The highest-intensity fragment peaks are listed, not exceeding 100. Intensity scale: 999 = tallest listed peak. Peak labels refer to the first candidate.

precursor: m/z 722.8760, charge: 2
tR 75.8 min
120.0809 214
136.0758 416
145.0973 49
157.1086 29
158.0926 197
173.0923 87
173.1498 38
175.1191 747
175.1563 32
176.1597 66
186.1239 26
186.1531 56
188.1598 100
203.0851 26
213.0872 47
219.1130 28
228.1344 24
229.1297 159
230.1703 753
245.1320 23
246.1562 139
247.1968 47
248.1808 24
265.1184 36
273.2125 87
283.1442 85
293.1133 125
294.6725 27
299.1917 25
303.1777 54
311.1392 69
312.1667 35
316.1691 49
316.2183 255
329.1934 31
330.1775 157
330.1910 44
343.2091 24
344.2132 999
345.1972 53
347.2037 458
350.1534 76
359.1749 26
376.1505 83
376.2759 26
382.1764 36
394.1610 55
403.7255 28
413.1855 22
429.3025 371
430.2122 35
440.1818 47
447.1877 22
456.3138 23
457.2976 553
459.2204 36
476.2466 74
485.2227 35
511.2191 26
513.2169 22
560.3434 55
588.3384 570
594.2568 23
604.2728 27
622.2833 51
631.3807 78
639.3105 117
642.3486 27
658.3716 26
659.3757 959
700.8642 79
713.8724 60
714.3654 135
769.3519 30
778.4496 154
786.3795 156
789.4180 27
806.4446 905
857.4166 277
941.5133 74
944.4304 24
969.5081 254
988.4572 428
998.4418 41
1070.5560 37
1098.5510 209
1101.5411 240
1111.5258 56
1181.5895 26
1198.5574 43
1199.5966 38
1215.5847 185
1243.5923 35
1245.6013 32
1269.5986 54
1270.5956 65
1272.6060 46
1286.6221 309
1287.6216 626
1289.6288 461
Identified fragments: 175.1191 y1, 246.1562 y2, 347.2037 y3, 476.2466 y4, 639.3105 y5, 786.3795 y6, 857.4166 y7, 988.4572 y8, 1101.5411 y9, 344.2132 b1, 457.2976 b2, 588.3384 b3, 659.3757 b4, 806.4446 b5, 969.5081 b6, 1098.5510 b7, 1199.5966 b8, 157.1086 y1-H2O, 158.0926 y1-NH3, 229.1297 y2-NH3, 329.1934 y3-H2O, 330.1775 y3-NH3, 459.2204 y4-NH3, 622.2833 y5-NH3, 769.3519 y6-NH3, 642.3486 b4-NH3, 789.4180 b5-NH3, 1181.5895 b8-H2O, 316.2183 a1, 429.3025 a2, 560.3434 a3, 631.3807 a4, 778.4496 a5, 941.5133 a6, 1070.5560 a7, 713.8724 p-H2O^2, 714.3654 p-NH3^2, 145.0973 int TA-CO, 173.0923 int TA, 203.0851 int MA, 219.1130 int AF, 245.1320 int IM, 265.1184 int YE-CO, 283.1442 int FY-CO, 293.1133 int YE, 311.1392 int FY, 316.1691 int IMA, 350.1534 int MAF, 376.1505 int YET-H2O, 382.1764 int AFY, 394.1610 int YET, 440.1818 int FYE, 511.2191 int AFYE, 513.2169 int MAFY, 120.0809 imm. F, 136.0758 imm. Y, 230.1703 cleaved tag
Peptide candidates: {"(tmt)-NIMAFYETAR": "99%"}
Modifications: a TMT 6/10/11-plex tag on the N-terminus | Formula: C62[13C]4H102N15[15N]O18S | Calculated monoisotopic mass: 1443.7383 Da | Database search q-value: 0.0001 | From protein: V-type proton ATPase catalytic subunit A isoform 1 (Vha68-1, P48602) | Taxon: Drosophila melanogaster | Measured neutral mass: 1443.737 Da | Stretches of unproven order: none

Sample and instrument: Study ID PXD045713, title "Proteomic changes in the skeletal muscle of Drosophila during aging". Source species: Drosophila melanogaster. Sample conditions: run type: fraction series; strain: w1118; material: thorax (skeletal muscle), male; mixed conditions: age 1 week and 8 weeks; fraction: 6. The enzyme used for digestion was trypsin. Which instrument and fragmentation? Orbitrap Fusion and HCD.